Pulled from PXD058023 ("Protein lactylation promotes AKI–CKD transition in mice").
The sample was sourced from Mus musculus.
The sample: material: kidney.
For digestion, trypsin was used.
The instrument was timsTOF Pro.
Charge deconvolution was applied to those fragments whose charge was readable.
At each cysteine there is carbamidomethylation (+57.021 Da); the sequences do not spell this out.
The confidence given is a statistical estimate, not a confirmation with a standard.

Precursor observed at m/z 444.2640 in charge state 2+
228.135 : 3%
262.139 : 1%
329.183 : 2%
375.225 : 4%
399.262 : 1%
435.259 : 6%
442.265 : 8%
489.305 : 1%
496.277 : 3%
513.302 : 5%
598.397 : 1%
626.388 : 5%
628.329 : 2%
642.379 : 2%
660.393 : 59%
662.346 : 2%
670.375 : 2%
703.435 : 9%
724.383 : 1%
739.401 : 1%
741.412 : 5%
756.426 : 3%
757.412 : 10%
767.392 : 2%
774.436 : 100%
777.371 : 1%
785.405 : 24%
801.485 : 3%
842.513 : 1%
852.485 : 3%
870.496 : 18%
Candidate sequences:
#1 INK[+86.0368]ALDK: 85%
Chemical formula: C39H70N10O13
Matched intensity: 76%
Peaks accounted for:
ion	m/z
y2+	262.139
y3+	375.225
y5+	660.393
y6+	774.436
b2+	228.135
b3+	442.265
b4+	513.302
b5+	626.388
b6+	741.412
y5-H2O+	642.379
y6-H2O+	756.426
y6-NH3+	757.412
b4-NH3+	496.277
b6-NH3+	724.383
a5+	598.397
precursor-H2O++	435.259
NK[+86.0368] internal	329.183
K[+86.0368]AL internal	399.262